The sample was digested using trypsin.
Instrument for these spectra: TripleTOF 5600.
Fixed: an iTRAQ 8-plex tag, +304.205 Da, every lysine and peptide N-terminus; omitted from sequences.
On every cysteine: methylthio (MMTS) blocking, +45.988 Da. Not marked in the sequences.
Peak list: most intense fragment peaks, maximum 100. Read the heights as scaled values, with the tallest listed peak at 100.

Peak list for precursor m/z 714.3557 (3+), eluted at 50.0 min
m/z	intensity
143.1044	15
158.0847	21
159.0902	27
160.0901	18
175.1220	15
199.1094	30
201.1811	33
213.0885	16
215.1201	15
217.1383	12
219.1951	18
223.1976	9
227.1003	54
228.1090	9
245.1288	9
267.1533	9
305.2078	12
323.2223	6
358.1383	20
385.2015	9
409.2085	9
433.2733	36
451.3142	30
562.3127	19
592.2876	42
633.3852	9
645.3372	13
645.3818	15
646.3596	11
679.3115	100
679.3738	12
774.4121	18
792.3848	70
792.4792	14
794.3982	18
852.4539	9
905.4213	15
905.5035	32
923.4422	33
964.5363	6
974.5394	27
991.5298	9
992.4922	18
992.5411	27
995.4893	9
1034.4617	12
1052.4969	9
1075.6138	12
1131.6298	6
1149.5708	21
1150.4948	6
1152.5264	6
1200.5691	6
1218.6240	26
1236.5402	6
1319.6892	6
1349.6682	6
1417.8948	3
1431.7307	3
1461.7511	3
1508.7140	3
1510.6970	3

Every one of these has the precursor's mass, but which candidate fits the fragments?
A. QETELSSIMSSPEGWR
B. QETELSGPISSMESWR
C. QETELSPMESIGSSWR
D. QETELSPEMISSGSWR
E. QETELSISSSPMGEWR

D, sequence QETELSPEMISSGSWR. b and y ions with a match: 5 for A, 5 for B, 8 for C, 11 for D and 5 for E.

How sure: 99%
Interpreted peaks: 175.1220 = y1, 592.2876 = y5, 679.3115 = y6, 792.3848 = y7, 923.4422 = y8, 1052.4969 = y9, 433.2733 = b1, 562.3127 = b2, 905.5035 = b5, 992.5411 = b6, 1218.6240 = b8, 1349.6682 = b9, 905.4213 = y8-H2O, 1034.4617 = y9-H2O, 774.4121 = b4-H2O, 964.5363 = a6, 159.0902 = Imm-W